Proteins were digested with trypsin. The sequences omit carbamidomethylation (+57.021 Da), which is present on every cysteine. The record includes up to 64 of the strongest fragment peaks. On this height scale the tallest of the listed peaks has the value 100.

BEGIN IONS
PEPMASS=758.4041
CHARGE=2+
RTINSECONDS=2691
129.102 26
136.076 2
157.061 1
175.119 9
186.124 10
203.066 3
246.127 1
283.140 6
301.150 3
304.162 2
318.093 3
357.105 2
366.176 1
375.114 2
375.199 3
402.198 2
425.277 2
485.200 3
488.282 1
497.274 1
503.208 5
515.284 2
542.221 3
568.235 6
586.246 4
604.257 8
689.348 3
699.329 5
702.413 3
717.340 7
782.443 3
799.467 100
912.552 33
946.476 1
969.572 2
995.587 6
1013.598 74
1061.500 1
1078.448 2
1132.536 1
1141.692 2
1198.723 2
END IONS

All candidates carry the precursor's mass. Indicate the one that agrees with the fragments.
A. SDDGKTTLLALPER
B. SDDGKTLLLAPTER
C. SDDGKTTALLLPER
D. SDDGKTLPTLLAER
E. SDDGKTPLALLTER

The peptide is SDDGKTLPTLLAER (D). b and y ions that find a matching peak: 11 for A, 13 for B, 11 for C, 16 for D and 12 for E.

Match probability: 99%
What each peak is: {"y1": 175.12, "GK internal": 186.12, "b2": 203.07, "DGK internal": 301.15, "y2": 304.16, "b3": 318.09, "b4-H2O": 357.11, "b4": 375.11, "y3": 375.20, "DGKT internal": 402.20, "LPTL internal": 425.28, "b5-H2O": 485.20, "y4": 488.28, "b5": 503.21, "b6-H2O": 586.25, "b6": 604.26, "a7": 689.35, "b7-H2O": 699.33, "y6": 702.41, "b7": 717.34, "y7-NH3": 782.44, "y7": 799.47, "y8": 912.55, "y9-H2O": 995.59, "y9": 1013.60, "y10": 1141.69, "y11": 1198.72}